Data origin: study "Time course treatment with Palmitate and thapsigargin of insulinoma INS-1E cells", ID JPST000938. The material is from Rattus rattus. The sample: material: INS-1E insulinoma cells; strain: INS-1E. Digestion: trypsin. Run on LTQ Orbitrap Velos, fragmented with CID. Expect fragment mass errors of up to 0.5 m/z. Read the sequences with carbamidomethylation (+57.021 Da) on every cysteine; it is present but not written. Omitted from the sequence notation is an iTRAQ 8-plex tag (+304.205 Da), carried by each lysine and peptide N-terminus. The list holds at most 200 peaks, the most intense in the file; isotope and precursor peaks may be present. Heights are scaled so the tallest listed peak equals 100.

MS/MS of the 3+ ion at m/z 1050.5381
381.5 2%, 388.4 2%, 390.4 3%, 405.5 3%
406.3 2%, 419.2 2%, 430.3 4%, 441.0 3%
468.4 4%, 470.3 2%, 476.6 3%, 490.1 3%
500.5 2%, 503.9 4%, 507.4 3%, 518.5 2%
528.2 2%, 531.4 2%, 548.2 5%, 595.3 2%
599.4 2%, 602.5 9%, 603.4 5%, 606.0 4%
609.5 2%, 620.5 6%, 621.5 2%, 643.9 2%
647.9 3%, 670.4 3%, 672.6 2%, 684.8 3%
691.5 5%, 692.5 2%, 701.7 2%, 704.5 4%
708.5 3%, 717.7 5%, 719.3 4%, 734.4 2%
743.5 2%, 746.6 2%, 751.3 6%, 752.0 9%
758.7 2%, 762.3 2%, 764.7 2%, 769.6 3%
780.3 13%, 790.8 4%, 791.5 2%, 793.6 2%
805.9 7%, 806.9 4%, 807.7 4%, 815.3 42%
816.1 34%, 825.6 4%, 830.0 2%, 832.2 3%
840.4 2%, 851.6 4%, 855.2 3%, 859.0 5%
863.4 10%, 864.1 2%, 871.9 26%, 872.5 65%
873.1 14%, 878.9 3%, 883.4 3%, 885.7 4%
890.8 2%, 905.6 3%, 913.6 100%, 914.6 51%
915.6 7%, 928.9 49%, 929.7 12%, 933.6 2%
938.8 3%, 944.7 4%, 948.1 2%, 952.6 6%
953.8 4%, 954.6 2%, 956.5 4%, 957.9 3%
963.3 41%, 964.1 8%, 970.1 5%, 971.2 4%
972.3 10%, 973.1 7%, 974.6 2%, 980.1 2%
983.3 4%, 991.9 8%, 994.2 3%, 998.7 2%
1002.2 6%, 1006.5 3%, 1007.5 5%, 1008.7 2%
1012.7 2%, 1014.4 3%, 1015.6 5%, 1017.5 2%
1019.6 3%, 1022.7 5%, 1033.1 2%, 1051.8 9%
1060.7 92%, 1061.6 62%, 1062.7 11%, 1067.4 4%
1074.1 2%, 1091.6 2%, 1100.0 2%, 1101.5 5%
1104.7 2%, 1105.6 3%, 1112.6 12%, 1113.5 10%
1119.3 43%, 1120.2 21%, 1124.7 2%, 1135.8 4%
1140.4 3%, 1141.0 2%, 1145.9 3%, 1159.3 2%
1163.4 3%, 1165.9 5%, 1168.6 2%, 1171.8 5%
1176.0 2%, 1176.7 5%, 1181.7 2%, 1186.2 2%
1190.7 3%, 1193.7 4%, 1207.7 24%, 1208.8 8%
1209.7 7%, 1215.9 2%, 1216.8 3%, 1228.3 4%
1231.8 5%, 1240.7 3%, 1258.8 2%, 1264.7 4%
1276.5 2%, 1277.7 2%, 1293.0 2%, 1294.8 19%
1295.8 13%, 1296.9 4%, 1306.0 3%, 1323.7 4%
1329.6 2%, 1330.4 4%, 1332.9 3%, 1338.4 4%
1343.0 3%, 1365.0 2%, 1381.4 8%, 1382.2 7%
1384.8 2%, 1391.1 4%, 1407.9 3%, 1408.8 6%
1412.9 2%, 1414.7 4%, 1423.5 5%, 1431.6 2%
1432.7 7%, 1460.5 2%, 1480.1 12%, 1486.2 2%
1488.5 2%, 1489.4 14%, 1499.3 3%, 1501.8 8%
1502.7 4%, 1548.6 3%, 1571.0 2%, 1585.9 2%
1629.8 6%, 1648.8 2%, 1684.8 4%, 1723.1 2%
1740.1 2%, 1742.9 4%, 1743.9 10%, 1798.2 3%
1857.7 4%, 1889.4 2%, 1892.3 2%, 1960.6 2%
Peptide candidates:
1. TTIANM(+15.99)CPEYGAILSFFPVDNVTLR - very high
Elemental formula: C134[13C]7H221N34[15N]O42S2
Theoretical neutral mass: 3148.5880 Da
Share of listed intensity explained: 48%
Bonds covered: 12 of 24
From protein: Iron-responsive element-binding protein 2 (Ireb2, Q62751)
Residues: 370-394
Ion assignments: y4-H2O (470.3), b2 (507.4), y5 or b3-H2O (602.5), b3 (620.5), b3 iso1 (621.5), b4 (691.5), b4 iso1 (692.5), y12++ (704.5), y13-H2O++ (752.0), b12++ (815.3), b13++ (871.9), y8 (913.6), y8 iso1 (914.6), b14++ (928.9), b6 (952.6), b6 iso1 (953.8), b15-H2O++ (963.3), b15++ (972.3), y9 (1060.7), y9 iso1 (1061.6), b7 (1112.6), b7 iso1 (1113.5), b17++ (1119.3), y10 (1207.7), y10 iso1 (1208.8), y11 (1294.8), y11 iso1 (1295.8), b10 (1501.8), b10 iso1 (1502.7), b12 (1629.8), b13 (1742.9)